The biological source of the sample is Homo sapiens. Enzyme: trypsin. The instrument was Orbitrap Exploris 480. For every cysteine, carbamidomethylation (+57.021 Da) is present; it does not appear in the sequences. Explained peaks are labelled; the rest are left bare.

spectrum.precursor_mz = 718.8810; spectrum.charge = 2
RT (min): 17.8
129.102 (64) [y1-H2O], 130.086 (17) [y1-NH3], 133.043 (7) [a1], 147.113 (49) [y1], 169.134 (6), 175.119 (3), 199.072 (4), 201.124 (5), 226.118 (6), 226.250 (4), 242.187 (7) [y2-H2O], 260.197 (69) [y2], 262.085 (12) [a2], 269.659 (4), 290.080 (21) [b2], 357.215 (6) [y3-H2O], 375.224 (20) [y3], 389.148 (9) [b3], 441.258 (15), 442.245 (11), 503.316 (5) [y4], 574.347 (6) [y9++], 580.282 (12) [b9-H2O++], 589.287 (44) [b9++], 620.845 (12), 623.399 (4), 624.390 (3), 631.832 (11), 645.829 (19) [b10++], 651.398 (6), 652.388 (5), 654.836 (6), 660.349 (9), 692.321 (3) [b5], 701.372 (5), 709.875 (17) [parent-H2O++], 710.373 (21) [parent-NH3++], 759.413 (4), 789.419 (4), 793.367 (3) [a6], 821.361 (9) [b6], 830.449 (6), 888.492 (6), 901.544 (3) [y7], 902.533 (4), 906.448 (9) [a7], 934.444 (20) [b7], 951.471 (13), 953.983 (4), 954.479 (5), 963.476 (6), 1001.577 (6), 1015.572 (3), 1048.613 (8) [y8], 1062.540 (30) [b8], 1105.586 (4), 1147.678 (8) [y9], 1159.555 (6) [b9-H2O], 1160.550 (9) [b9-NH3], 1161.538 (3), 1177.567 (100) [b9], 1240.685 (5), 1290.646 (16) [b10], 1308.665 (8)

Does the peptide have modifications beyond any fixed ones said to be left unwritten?
No modifications to list.

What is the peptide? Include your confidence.
CEVFRELKDLK (prob. 0.99)

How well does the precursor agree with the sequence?
m/z calculated: 718.8819. Resulting error: -1.3 ppm.

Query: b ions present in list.
b2, b3, b5, b6, b7, b8, b9 and b10.

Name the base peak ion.
That peak, m/z 1177.567, is b9: the first 9 residues (CEVFRELKD), charge 1+.